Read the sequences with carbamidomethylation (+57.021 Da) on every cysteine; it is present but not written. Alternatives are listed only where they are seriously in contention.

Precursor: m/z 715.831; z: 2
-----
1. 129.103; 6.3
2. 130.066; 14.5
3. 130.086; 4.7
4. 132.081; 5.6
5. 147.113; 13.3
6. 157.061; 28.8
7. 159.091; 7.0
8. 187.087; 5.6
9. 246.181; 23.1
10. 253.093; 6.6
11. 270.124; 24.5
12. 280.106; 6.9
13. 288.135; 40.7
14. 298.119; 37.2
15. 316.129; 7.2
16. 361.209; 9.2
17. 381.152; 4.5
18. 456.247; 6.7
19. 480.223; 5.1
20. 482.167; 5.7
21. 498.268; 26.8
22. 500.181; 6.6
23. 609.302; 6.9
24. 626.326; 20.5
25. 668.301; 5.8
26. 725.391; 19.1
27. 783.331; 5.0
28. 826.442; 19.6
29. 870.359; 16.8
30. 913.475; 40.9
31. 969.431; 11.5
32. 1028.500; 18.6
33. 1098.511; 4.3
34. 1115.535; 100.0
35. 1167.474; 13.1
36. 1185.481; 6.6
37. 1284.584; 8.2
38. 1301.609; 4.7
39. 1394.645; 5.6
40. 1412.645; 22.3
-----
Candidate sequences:
1) EWSDSTVQHDVK (confidence 99%)
Calculated monoisotopic mass: 1429.6474 Da
Explained intensity: 74%
Residues whose order the peaks leave open: none
Labelled peaks: y10 at 1115.535, y8 at 913.475, a2 at 288.135, b2-H2O at 298.119, y4 at 498.268, y2 at 246.181, y5 at 626.326, y7 at 826.442, y6 at 725.391, y9 at 1028.500, y1 at 147.113, b10-H2O at 1167.474, y3 at 361.209, y11-NH3 at 1284.584, b2 at 316.129, imm W at 159.091, y5-NH3 at 609.302, b4-H2O at 500.181, internal HD at 253.093, b10 at 1185.481, y1-H2O at 129.103, internal VQHD at 480.223, y11 at 1301.609, y1-NH3 at 130.086, internal QHD at 381.152, y10-NH3 at 1098.511

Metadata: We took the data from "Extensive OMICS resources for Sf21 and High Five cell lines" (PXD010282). The study's record names Spodoptera frugiperda and Trichoplusia ni. Conditions of this sample: strain: High Five; material: cells; extract: tryptic peptides, high pH reversed-phase prefractionated; method: MaxQuant Andromeda peak list, HCD FTMS. The digest was prepared with trypsin. Charge deconvolution was applied to those fragments whose charge was readable.